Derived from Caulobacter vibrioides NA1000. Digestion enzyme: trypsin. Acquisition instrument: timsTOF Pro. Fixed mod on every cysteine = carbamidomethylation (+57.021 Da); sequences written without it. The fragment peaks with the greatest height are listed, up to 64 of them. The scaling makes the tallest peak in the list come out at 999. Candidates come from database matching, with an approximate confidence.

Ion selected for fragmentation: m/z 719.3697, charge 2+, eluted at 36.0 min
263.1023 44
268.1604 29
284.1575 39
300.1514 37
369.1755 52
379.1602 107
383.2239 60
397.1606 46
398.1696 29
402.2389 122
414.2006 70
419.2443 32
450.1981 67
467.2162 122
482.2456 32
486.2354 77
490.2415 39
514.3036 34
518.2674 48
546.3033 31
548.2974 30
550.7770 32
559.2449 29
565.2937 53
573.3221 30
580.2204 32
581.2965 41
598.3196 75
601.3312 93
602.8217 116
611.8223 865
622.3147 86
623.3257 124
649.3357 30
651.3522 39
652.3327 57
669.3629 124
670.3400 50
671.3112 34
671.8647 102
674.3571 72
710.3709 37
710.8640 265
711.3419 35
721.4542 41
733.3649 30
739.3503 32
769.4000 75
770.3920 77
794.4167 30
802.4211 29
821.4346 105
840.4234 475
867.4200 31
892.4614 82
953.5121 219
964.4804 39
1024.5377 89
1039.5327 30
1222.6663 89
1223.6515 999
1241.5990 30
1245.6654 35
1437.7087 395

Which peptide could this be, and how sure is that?
TNPTALAFGYPASK
Probability: 99%

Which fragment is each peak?
y4 at 402.2389 | y5 at 565.2937 | y6 at 622.3147 | y7 at 769.4000 | y8 at 840.4234 | y9 at 953.5121 | y10 at 1024.5377 | y12 at 1222.6663 | y12++ at 611.8223 | b4 at 414.2006 | b6 at 598.3196 | b7 at 669.3629 | y12-H2O++ at 602.8217 | b5-H2O at 467.2162 | b6-NH3 at 581.2965 | b7-H2O at 651.3522 | b7-NH3 at 652.3327 | parent-H2O++ at 710.3709 | parent-NH3++ at 710.8640 | int(PTALAF) at 601.3312
Likely co-fragmented peptide: VPDSFAFGAQSVGR/2 at m/z 719.36, with y5 at 546.3033 | y7 at 674.3571 | y9 at 892.4614 | y10 at 1039.5327 | y12 at 1241.5990